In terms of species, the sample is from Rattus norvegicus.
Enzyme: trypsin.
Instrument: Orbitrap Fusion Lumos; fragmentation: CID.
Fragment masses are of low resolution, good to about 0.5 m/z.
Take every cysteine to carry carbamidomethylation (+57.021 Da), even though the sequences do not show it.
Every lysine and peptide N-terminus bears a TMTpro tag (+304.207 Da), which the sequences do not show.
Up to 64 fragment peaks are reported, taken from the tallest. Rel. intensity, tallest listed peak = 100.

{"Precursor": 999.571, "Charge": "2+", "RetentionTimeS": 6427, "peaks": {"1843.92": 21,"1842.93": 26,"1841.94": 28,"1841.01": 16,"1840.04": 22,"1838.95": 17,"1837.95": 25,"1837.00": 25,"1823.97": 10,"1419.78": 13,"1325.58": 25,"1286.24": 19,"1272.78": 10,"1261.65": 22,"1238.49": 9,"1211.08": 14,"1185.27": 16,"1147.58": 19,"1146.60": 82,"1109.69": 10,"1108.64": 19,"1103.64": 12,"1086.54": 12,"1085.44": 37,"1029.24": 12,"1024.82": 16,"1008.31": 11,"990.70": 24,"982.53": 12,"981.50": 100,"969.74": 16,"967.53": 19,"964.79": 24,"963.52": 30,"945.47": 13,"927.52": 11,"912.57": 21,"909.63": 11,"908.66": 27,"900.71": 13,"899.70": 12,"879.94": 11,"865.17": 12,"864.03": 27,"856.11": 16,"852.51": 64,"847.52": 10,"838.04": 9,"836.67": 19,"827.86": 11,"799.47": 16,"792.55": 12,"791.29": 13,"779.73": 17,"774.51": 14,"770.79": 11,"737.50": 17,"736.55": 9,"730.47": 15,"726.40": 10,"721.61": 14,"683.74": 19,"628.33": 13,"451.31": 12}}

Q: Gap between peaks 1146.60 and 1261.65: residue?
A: The gap is 115.05, which matches aspartate (D), residue mass 115.03.

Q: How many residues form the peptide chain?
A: 11 residues long.

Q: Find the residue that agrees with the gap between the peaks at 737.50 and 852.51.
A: With a residue mass of 115.03, aspartate (D) matches the gap of 115.01.

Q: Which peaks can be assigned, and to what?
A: 451.31 y3 | 726.40 y5 | 912.57 y7 | 1146.60 y9 | 1261.65 y10 | 737.50 b1 | 852.51 b2 | 1272.78 b6 | 1419.78 b7 | 856.11 b9 2+ | 1823.97 b10 | 981.50 b3-H2O | 990.70 precursor-H2O 2+ | 1147.58 y9 M+1

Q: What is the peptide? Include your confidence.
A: KDFSSVFQYLR (confidence 99%)

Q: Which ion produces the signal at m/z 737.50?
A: The m/z 737.50 peak is b1, meaning the first residue (K), charge 1+.

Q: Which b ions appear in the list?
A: b1, b2, b6, b7, b9 and b10.